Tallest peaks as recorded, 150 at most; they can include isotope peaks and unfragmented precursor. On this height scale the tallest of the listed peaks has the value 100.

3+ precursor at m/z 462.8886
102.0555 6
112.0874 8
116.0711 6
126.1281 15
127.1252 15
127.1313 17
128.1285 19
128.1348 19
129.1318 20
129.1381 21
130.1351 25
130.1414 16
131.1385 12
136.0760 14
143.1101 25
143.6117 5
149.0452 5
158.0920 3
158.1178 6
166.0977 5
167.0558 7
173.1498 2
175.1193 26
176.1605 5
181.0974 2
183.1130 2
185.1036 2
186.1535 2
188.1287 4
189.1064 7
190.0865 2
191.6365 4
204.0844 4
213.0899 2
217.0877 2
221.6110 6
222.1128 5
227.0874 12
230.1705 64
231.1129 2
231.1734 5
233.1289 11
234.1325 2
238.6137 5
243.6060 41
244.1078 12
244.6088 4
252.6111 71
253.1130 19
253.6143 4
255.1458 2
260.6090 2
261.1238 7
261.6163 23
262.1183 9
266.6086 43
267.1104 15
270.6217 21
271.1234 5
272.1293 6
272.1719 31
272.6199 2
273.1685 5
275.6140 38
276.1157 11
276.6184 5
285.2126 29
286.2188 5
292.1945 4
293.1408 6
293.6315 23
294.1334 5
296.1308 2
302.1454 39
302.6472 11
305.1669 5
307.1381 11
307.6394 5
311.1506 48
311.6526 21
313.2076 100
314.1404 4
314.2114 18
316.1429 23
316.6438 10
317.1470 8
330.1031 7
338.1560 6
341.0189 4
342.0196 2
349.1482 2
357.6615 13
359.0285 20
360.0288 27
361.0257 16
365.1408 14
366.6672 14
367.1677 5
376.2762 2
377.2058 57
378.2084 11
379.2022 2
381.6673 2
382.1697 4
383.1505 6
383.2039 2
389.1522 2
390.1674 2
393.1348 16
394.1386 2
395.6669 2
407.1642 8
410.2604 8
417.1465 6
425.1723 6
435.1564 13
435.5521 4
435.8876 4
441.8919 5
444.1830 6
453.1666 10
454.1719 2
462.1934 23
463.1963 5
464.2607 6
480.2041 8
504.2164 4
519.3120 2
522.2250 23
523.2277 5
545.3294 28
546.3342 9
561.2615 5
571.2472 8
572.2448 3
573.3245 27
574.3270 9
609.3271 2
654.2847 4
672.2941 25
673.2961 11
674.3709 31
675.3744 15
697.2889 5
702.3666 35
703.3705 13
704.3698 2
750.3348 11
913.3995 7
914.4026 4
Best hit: (tmt)-M(ox)PYEVPEPR with an aluminium ion in place of three protons (+23.958 Da); the site is not settled (90%)
Precursor neutral mass: 1385.644 Da
Fragment matches:
mz,ion
102.0555,imm(E)
112.0874,imm(R-NH3)
126.1281,reporter ion
127.1252,reporter ion
127.1313,reporter ion
128.1285,reporter ion
128.1348,reporter ion
129.1318,reporter ion
129.1381,reporter ion
130.1351,reporter ion
130.1414,reporter ion
131.1385,reporter ion
136.0760,imm(Y)
158.0920,y1-NH3
175.1193,y1
204.0844,y3-H2O^2
213.0899,y3^2
230.1705,tag ion
231.1734,tag ion isotope
252.6111,y4-H2O^2
253.1130,y4-H2O^2 isotope
253.6143,y4-H2O^2 2nd isotope
255.1458,y2-NH3
261.6163,y4^2
262.1183,y4^2 isotope
272.1719,y2
302.1454,y5-H2O^2
302.6472,y5-H2O^2 isotope
311.1506,y5^2
311.6526,y5^2 isotope
366.6672,y6-H2O^2
367.1677,y6-H2O^2 isotope
377.2058,b1
378.2084,b1 isotope
390.1674,internal PYE
407.1642,y3-H2O
410.2604,b2-CH4SO
425.1723,y3
504.2164,y4-H2O
522.2250,y4
523.2277,y4 isotope
573.3245,b3-CH4SO
574.3270,b3-CH4SO isotope
609.3271,a3
702.3666,b4-CH4SO
703.3705,b4-CH4SO isotope
704.3698,b4-CH4SO 2nd isotope
750.3348,y6
913.3995,y7
914.4026,y7 isotope

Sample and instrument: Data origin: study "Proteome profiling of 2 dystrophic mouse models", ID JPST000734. Sample: Mus musculus. The sample: strain: C57BL/6 background; material: tibialis anterior muscle; health: mixed: healthy and Duchenne muscular dystrophy models; time: 80 weeks of age; multiplexed genotypes: wild type, mdx, mdx52 (3 mice each); fraction: IEF fraction 53. Proteolysis: trypsin. Precursors were fragmented using HCD; instrument: Q Exactive.